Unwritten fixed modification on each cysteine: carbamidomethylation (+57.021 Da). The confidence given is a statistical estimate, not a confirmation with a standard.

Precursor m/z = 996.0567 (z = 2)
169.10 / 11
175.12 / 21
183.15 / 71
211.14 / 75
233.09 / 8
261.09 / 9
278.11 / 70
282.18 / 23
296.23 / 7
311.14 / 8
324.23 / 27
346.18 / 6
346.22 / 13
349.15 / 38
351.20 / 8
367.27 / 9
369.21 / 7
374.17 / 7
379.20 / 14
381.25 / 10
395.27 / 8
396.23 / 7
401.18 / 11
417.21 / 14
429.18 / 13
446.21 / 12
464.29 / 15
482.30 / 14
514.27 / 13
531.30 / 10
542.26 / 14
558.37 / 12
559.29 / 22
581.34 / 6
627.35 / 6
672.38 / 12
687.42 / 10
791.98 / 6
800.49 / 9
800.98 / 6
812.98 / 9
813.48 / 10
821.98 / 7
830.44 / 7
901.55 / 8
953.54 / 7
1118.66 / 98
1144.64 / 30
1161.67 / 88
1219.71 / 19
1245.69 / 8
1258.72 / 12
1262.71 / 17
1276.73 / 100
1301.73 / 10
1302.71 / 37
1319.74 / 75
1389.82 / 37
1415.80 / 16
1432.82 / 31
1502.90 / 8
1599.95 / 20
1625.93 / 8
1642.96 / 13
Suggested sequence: YNAPIIGTPYTLELVK(carb)R (90%)
Matched intensity: 67%; Cleavages seen: 12 of 16; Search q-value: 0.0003; Observed mass: 1990.099 Da; Residues the ladder does not order: Y1-N2, P9-Y10, T11-L12, L14-V15
Annotated peaks: y9 at 1161.67 | y11 at 1319.74 | internal PI at 211.14 | internal PI-CO at 183.15 | b2 at 278.11 | b3 at 349.15 | y11-NH3 at 1302.71 | y12 at 1432.82 | y9-NH3 at 1144.64 | internal PII at 324.23 | internal API at 282.18 | b5 at 559.29 | y1 at 175.12 | y10 at 1262.71 | y12-NH3 at 1415.80 | internal PIIGT at 482.30 | b5-NH3 at 542.26 | b4-NH3 at 429.18 | y2 at 346.22 | y14 at 1642.96 | b4 at 446.21 | b6 at 672.38 | y4 at 558.37 | internal AP at 169.10 | y11-H2O at 1301.73 | y5 at 687.42 | a5 at 531.30 | internal PIIG at 381.25 | y14-H2O²⁺ isotope at 813.48 | b2-NH3 at 261.09 | y14-H2O²⁺ at 812.98 | y14-NH3 at 1625.93 | y7 at 901.55 | internal APII at 395.27 | y10-NH3 at 1245.69 | internal IGTP at 369.21 | y14²⁺ at 821.98 | internal NAPI at 396.23 | b8 at 830.44 | y9²⁺ at 581.34

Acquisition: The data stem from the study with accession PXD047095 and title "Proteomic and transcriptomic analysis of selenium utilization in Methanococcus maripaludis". Taxon: Methanococcus maripaludis. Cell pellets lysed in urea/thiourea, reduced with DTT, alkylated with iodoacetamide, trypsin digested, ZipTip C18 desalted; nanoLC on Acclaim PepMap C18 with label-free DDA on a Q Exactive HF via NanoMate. Sample conditions: strain: JJ (DSM 2067); genome: CP026606; material: cells; medium: McSe medium. Proteolysis was carried out with trypsin. Ion dissociation was performed by HCD.